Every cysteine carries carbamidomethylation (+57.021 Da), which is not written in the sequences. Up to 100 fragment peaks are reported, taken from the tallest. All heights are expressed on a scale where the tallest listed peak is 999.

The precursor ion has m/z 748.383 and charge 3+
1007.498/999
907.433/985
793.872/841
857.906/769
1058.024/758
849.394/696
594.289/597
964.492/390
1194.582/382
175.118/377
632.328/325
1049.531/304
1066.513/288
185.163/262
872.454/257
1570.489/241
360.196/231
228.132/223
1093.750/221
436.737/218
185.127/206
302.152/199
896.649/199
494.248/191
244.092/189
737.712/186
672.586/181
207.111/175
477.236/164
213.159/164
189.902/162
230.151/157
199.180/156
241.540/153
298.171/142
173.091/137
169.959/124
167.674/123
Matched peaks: {"y1": 175.118, "y3": 360.196, "y5++": 302.152, "y7": 872.454, "y7++": 436.737, "y8++": 494.248, "y10++": 594.289, "y14++": 793.872, "y15++": 857.906, "y16++": 907.433, "y18++": 1007.498, "y19++": 1058.024, "b2": 230.151, "y15-NH3++": 849.394, "internal IV-CO": 185.163, "internal IV": 213.159, "internal VQ": 228.132, "internal QD": 244.092}
ID: KTSIVQGVQDAEDRLNEANR
Match confidence: secure, 99%
Lower-ranked matches: none close
Elemental formula: C91H155N31O35; Matched intensity: 66%; Bond coverage: 11 of 19; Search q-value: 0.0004; Measured neutral mass: 2242.127 Da; Residues whose order the peaks leave open: S3-I4, G7-D10, A11-E12, R14-L15, N16-E17, A18-N19

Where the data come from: Recorded for this sample: organism: bacterioplankton community (unclassified bacteria); material: seawater, 0.2-3 µm filter fraction (free-living bacteria); setting: coastal North Sea, 1 m depth, spring phytoplankton bloom; time: sampling day 7; time of day: 9 pm (late); fraction: gel slice 19. Digestion: trypsin. Peptides were fragmented with HCD and the spectra were recorded on Q Exactive.